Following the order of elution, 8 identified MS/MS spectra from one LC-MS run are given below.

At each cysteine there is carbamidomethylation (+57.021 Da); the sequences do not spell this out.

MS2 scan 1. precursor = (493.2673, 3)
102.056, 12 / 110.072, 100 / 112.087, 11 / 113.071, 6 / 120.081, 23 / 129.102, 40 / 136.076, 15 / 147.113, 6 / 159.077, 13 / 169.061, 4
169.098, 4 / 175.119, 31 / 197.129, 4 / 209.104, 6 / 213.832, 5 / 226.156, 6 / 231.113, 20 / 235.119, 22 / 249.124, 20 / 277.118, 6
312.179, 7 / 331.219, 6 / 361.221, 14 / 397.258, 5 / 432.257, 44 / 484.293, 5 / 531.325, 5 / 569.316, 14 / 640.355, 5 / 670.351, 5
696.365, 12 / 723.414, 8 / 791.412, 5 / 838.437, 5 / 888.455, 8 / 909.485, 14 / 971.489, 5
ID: ADVRDLPAAHAVSR
Confidence in the match: 0.90
Lower-ranked matches: n/a
Fragment assignments:
imm(H)	110.072
imm(R-NH3)	112.087
a(2)	159.077
b(2)-H2O	169.061
int PA	169.098
y(1)	175.119
int AH	209.104
y(3)	361.221
y(4)	432.257
y(5)	569.316
y(6)	640.355
b(6)	670.351
y(8)-NH3	791.412
b(8)	838.437
b(9)	909.485

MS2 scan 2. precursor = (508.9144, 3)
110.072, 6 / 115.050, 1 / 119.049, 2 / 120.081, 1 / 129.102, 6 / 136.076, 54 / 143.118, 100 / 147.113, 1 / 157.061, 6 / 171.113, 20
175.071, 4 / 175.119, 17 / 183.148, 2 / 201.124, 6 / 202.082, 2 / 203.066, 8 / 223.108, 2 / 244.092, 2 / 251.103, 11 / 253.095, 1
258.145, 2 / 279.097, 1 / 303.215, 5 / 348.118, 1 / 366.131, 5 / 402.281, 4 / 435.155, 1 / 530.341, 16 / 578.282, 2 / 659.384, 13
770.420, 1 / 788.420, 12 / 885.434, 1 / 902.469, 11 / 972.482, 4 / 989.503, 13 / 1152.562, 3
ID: GLSDYSNEEGAVKR
Confidence in the match: 0.99
Lower-ranked matches: n/a
Fragment assignments:
imm(Y)	136.076
a(2)	143.118
b(2)	171.113
int SD-CO	175.071
y(1)	175.119
int LS	201.124
int SN	202.082
int SD	203.066
int YS-CO	223.108
int NE	244.092
int YS	251.103
b(3)	258.145
int DY	279.097
y(2)	303.215
int SDY-H2O	348.118
int SDY	366.131
y(3)	402.281
y(5)	530.341
y(6)	659.384
y(7)-H2O	770.420
y(7)	788.420
y(8)-NH3	885.434
y(8)	902.469
y(9)-NH3	972.482
y(9)	989.503
y(10)	1152.562

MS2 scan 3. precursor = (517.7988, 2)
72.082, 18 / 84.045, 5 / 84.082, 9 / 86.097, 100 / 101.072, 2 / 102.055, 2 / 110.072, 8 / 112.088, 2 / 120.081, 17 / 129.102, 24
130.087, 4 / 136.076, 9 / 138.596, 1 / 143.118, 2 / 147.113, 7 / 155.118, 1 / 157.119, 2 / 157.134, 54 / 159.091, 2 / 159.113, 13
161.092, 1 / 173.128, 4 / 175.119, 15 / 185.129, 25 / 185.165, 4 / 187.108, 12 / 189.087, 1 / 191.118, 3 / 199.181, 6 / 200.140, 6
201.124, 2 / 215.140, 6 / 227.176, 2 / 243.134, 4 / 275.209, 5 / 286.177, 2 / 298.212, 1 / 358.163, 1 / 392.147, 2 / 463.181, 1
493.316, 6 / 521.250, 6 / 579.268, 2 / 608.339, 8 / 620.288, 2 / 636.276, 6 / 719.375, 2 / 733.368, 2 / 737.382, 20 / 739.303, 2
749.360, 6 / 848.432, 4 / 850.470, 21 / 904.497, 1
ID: ALIEDFAKK
Confidence in the match: 0.99
Lower-ranked matches: n/a
Fragment assignments:
imm(E-H2O)	84.045
imm(K-NH3)	84.082
imm(L/I)	86.097
imm(E)	102.055
imm(F)	120.081
y(1)-H2O	129.102
y(1)-NH3	130.087
y(1)	147.113
a(2)	157.134
b(2)	185.129
int LI-CO	199.181
int AK	200.140
int IE-CO	215.140
int LI	227.176
int IE	243.134
y(2)	275.209
b(3)	298.212
int IED	358.163
int EDF	392.147
int EDFA	463.181
y(4)	493.316
y(5)	608.339
y(6)-H2O	719.375
y(6)	737.382
y(7)	850.470

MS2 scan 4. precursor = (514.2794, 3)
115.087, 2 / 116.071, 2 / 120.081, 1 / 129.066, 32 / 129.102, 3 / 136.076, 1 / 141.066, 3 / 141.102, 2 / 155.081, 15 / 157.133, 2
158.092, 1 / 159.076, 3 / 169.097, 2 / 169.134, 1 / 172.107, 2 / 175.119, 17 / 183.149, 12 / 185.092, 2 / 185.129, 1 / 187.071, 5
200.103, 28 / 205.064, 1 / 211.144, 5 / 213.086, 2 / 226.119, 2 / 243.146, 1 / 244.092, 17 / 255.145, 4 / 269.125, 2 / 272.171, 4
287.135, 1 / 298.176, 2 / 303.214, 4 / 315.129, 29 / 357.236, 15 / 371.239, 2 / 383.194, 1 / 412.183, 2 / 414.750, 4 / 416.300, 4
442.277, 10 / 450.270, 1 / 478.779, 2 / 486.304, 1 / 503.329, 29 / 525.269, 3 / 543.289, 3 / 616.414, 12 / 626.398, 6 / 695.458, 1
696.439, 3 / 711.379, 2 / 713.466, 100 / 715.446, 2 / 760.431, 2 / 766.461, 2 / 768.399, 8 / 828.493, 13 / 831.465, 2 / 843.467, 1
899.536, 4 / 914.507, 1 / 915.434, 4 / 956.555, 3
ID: GRELSPAGM[Oxidation]LAAVPR
Confidence in the match: 0.90
Lower-ranked matches: n/a
Fragment assignments:
y(1)-NH3	158.092
y(1)	175.119
y(2)-NH3	255.145
y(2)	272.171
y(3)	371.239
y(4)	442.277
b(5)	543.289
y(6)	626.398
b(7)	711.379
y(8)-CH4SO	766.461
b(8)	768.399
b(9)	915.434

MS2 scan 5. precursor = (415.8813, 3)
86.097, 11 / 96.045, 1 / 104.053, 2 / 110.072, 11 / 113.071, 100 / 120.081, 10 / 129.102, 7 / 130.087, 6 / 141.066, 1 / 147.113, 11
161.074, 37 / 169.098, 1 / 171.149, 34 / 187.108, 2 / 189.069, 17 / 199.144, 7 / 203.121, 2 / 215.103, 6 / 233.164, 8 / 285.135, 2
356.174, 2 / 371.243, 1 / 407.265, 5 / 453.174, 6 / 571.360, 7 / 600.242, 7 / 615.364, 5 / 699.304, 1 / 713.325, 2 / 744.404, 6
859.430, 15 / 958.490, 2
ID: GMVVDEAHFIK
Confidence in the match: 0.99
Lower-ranked matches: n/a
Fragment assignments:
imm(L/I)	86.097
imm(M)	104.053
imm(H)	110.072
imm(F)	120.081
y(1)-H2O	129.102
y(1)-NH3	130.087
y(1)	147.113
a(2)	161.074
int VV-CO	171.149
int VD-CO	187.108
b(2)	189.069
int VV	199.144
int VD	215.103
int HF	285.135
int AHF	356.174
y(3)	407.265
int DEAH	453.174
y(5)	615.364
y(6)	744.404
y(7)	859.430
y(8)	958.490

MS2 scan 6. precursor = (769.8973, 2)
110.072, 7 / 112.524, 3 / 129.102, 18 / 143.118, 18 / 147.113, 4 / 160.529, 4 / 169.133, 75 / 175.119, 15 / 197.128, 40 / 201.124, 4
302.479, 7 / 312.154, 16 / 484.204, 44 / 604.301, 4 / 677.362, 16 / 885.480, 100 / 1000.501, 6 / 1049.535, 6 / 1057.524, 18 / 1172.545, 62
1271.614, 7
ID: GIPVDGDPALSAAAER
Confidence in the match: 0.90
Lower-ranked matches: n/a
Fragment assignments:
a(2)	143.118
int PV-CO	169.133
y(1)	175.119
int PV	197.128
int LS	201.124
int PVD	312.154
int PVDGD	484.204
y(6)	604.301
y(9)	885.480
y(10)	1000.501
y(11)	1057.524
y(12)	1172.545
y(13)	1271.614

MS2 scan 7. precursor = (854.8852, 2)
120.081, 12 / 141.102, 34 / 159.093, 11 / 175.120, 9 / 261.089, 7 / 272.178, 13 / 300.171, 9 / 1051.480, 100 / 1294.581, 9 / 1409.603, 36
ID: LWDGGEPGPYADFER
Confidence in the match: 0.90
Lower-ranked matches: n/a
Fragment assignments:
imm(F)	120.081
imm(W)	159.093
y(1)	175.120
a(2)	272.178
b(2)	300.171
y(9)	1051.480
y(12)	1294.581
y(13)	1409.603

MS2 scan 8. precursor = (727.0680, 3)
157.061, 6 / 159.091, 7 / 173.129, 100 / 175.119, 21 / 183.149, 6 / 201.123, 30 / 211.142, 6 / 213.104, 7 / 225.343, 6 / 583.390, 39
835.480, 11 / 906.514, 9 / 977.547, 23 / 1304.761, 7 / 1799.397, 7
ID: SLGNFTLAADVLAAHDPLVVR
Confidence in the match: 0.90
Lower-ranked matches: n/a
Fragment assignments:
a(2)	173.129
y(1)	175.119
int PL-CO	183.149
b(2)	201.123
int PL	211.142
y(5)	583.390
y(7)	835.480
y(8)	906.514
y(9)	977.547

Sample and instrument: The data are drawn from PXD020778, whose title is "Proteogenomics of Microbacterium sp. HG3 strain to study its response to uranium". The sample was prepared from Microbacterium sp. The sample: strain: HG3. The protein sample was treated with trypsin for digestion. Spectra were acquired on Q Exactive HF.